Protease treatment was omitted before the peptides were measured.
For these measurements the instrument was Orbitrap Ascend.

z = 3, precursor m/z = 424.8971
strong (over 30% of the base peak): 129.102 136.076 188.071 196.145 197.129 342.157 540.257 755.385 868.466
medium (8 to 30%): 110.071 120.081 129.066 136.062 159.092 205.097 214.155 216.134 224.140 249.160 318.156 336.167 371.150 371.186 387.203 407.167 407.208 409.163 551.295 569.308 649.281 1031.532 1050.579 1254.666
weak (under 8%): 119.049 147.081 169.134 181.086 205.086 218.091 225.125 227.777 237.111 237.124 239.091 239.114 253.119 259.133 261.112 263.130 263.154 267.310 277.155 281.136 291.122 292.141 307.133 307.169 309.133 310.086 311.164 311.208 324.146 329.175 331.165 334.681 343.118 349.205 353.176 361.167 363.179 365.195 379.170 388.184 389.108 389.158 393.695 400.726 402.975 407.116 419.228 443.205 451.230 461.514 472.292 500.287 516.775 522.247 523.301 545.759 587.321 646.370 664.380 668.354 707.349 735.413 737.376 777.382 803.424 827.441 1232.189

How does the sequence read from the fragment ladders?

The precursor's neutral mass is 1271.669 Da, given m/z 424.8971 and charge 3+.

Start at 19.018 (water plus a proton) and follow the y series from the C-terminus:
y1 205.097: +186.079 = W
y2 342.157: +137.060 = H
y3 443.205: +101.048 = T
y4 540.257: +97.052 = P
y5 668.354: +128.097 = K
y6 755.385: +87.031 = S
y7 868.466: +113.081 = L/I
y8 1031.532: +163.066 = Y
Taking the last y ion from MH+ leaves 241.14 = tentatively L/I + Q, order unknown

From these steps alone: <gap 241.14>YLSKPTHW. L = Leu or Ile.

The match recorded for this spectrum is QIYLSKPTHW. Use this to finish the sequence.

241.14 Da is QI, whose residues add up to 241.143.
Total: 1271.666 Da calculated, 1271.669 Da from the precursor.

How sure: confident
Peak labels: 110.07 = immonium H | 136.08 = immonium Y | 159.09 = immonium W | 205.10 = y1 | 214.16 = a2 | 216.13 = int(SK) | 224.14 = b2-H2O | 225.13 = b2-NH3 | 239.11 = int(TH) | 249.16 = int(IY-CO) | 277.16 = int(IY) | 318.16 = int(PTH-H2O) | 324.15 = y2-H2O | 334.68 = y5^2 | 336.17 = int(PTH) | 342.16 = y2 | 387.20 = b3-H2O | 388.18 = b3-NH3 | 443.21 = y3 | 500.29 = b4-H2O | 522.25 = y4-H2O | 540.26 = y4 | 587.32 = b5-H2O | 668.35 = y5 | 737.38 = y6-H2O | 755.39 = y6 | 868.47 = y7 | 1031.53 = y8 | 1050.58 = b9-H2O